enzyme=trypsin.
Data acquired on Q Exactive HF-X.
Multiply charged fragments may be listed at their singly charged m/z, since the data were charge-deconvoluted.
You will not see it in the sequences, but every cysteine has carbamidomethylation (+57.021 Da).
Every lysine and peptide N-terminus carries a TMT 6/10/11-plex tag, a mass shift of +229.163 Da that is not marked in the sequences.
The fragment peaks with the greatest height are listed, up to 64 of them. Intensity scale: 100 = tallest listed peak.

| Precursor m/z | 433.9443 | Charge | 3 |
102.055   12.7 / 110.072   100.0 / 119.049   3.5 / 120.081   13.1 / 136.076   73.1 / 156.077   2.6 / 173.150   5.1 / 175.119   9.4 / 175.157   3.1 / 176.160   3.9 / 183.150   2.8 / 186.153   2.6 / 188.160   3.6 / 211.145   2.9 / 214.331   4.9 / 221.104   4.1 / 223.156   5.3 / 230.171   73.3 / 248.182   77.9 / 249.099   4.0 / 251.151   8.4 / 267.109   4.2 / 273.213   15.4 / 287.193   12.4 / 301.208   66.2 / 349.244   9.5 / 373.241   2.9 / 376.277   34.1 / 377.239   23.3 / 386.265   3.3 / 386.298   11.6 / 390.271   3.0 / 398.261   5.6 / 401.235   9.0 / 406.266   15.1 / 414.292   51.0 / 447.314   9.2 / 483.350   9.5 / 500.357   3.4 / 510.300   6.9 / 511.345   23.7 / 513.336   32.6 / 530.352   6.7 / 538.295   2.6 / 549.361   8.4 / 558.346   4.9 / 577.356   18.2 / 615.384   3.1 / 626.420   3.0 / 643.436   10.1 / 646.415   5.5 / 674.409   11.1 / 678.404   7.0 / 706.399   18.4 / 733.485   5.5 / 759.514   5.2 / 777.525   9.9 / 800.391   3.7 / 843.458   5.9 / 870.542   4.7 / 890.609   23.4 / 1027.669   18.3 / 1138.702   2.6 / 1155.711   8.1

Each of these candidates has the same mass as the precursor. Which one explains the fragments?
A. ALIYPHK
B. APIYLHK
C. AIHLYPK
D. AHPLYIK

APIYLHK, choice B. How many b and y ions match? 4 for A, 7 for B, 3 for C and 2 for D.

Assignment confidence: 0.99
Peak assignments:
- Imm-H, 110.072
- Imm-Y, 136.076
- intact tag, 230.171
- a1, 273.213
- b1, 301.208
- y1, 376.277
- b2, 398.261
- a3, 483.350
- b3, 511.345
- y2, 513.336
- y3, 626.420
- a4, 646.415
- b4, 674.409